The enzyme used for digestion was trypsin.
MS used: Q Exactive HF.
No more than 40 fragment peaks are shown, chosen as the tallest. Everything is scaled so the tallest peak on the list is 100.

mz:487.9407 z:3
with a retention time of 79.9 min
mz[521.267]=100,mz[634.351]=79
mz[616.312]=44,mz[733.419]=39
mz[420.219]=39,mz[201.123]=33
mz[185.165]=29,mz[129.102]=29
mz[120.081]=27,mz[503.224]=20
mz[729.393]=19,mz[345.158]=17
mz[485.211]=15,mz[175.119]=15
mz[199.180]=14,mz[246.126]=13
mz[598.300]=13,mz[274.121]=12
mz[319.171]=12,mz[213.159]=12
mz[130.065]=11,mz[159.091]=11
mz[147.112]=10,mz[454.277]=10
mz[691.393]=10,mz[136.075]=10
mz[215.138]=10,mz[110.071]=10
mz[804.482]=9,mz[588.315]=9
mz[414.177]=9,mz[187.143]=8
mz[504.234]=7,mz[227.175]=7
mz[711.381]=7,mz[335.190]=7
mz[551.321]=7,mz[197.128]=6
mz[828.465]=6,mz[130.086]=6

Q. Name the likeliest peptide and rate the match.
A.
1. C[+57.0215]LASAIIVITTSGR (0.99)

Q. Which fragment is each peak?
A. 175.119 is y1 | 185.165 is IV-CO internal | 187.143 is IT-CO internal | 197.128 is IT-H2O internal | 199.180 is II-CO internal | 213.159 is IV internal | 215.138 is IT internal | 227.175 is II internal | 246.126 is a2 | 274.121 is b2 | 319.171 is y3 | 345.158 is b3 | 414.177 is b4-H2O | 420.219 is y4 | 485.211 is b5-H2O | 503.224 is b5 | 504.234 is y5-NH3 | 521.267 is y5 | 588.315 is a6 | 598.300 is b6-H2O | 616.312 is b6 | 634.351 is y6 | 711.381 is b7-H2O | 729.393 is b7 | 733.419 is y7 | 828.465 is b8

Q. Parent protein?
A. Pyruvate kinase (A0A7M7G204), residues 471 to 484; number of other genes with the same peptide: 2.

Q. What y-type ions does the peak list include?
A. y1, y3, y4, y5, y6 and y7.

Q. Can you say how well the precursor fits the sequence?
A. Theory gives m/z 487.9413; the error is then -1.2 ppm.